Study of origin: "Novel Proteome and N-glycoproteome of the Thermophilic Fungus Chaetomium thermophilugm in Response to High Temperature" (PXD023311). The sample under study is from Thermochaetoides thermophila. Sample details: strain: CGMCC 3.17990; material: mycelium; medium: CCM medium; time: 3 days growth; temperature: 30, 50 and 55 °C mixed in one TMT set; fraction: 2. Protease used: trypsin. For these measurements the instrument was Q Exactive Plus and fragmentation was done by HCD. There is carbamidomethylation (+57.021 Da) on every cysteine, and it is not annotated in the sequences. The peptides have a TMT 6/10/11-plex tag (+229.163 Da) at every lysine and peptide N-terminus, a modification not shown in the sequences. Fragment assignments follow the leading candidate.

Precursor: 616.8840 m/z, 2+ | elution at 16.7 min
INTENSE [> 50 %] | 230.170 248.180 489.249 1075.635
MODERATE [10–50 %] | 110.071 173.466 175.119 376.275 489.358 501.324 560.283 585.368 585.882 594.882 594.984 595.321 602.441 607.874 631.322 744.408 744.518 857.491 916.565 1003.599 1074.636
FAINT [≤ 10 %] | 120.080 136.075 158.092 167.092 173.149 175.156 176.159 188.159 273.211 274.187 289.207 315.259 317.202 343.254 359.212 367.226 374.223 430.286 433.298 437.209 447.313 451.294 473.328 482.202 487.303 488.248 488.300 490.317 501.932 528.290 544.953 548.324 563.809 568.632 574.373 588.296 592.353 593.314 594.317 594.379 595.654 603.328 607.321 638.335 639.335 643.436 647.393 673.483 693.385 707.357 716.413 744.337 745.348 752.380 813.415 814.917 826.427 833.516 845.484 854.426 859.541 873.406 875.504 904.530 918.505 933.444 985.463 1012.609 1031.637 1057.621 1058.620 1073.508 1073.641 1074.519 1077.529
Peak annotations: 376.275 (y1 +K) | 489.358 (y2 +L) | 602.441 (y3 +I) | 673.483 (y4 +A) | 744.518 (y5 +A) | 859.541 (y6 +N[Deamidated]) | 916.565 (y7 +G) | 317.202 (b1 +S) | 374.223 (b2 +G) | 489.249 (b3 +N[Deamidated]) | 560.283 (b4 +A) | 631.322 (b5 +A) | 744.408 (b6 +I) | 857.491 (b7 +L) | 289.207 (a1) | 603.328 (a5) | 716.413 (a6) | 607.874 (parent-H2O^2) | 230.170 (tag ion)
Candidates, best first: {"SGN[Deamidated]AAILK": "near certain"}
PTMs: deamidation on N3; Chemical formula: C49[13C]8H99N11[15N]2O16; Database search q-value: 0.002; Taxon: Chaetomium thermophilum; Neutral mass: 1231.753 Da; Order not fixed by the main ion series: none